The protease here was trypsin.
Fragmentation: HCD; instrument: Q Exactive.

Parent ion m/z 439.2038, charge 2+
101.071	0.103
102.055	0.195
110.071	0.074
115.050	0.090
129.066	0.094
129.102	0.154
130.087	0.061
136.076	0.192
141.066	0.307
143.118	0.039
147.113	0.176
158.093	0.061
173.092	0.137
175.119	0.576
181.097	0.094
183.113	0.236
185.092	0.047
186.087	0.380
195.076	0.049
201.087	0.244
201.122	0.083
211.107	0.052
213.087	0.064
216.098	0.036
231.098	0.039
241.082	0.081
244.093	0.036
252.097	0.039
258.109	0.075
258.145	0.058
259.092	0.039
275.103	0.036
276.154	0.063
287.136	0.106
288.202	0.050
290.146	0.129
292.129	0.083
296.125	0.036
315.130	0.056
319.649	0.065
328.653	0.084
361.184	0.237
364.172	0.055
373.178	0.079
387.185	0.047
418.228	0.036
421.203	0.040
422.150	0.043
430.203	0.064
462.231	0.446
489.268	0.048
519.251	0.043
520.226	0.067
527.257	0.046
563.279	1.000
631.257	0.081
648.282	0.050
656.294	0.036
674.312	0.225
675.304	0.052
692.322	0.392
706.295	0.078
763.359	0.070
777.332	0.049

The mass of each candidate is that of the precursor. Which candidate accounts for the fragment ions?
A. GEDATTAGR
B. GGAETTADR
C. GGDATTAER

(B)
Matched b and y ion counts: 1 for A, 10 for B and 3 for C.

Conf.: confident, 99%
Explained peaks: 101.071 (internal GA-CO), 102.055 (immonium E), 115.050 (b2), 129.066 (internal GA), 158.093 (a3), 173.092 (internal TA), 175.119 (y1), 186.087 (b3), 201.087 (internal AE), 213.087 (internal ET-H2O), 231.098 (internal ET), 258.109 (internal GAE), 287.136 (a4), 290.146 (y2), 315.130 (b4), 361.184 (y3), 373.178 (y7-H2O²⁺), 430.203 (parent-H2O²⁺), 462.231 (y4), 563.279 (y5), 674.312 (y6-H2O), 692.322 (y6), 763.359 (y7)